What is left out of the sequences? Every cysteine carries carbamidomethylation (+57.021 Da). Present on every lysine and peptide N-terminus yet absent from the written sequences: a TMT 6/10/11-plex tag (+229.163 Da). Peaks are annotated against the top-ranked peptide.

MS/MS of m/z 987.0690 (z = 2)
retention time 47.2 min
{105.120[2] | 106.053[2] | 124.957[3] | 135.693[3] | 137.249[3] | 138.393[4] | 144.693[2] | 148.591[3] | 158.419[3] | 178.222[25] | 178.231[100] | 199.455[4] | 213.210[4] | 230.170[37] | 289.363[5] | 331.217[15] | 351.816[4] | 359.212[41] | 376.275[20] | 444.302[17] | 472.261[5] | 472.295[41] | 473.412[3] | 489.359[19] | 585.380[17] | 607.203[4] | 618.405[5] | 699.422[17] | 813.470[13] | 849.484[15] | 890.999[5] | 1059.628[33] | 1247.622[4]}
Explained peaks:
- 376.275: y1 +K
- 489.359: y2 +L
- 618.405: y3 +E
- 849.484: y6 +GSS
- 1059.628: y8 +PL
- 359.212: b1 +E
- 472.295: b2 +I
- 585.380: b3 +I
- 699.422: b4 +N
- 813.470: b5 +N
- 331.217: a1
- 444.302: a2
- 230.170: tag ion
Proposed peptide: EIINNTPLGSSELK - almost certain
Precursor error: -0.6 ppm
Matched intensity: 61%
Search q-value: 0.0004
Protein match: IQ calmodulin-binding motif-containing protein 1 (Iqcb1, A0A8I5ZLP5)
Protein positions: 34-47
Order taken from the database: P7-L8, G9-S11

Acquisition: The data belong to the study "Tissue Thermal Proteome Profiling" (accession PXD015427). The sample was prepared from Rattus norvegicus. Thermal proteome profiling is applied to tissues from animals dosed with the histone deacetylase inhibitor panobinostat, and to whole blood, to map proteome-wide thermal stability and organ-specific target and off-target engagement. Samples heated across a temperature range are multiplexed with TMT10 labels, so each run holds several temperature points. Protease for the digest: trypsin. Fragmentation was carried out by HCD, with Q Exactive as the instrument.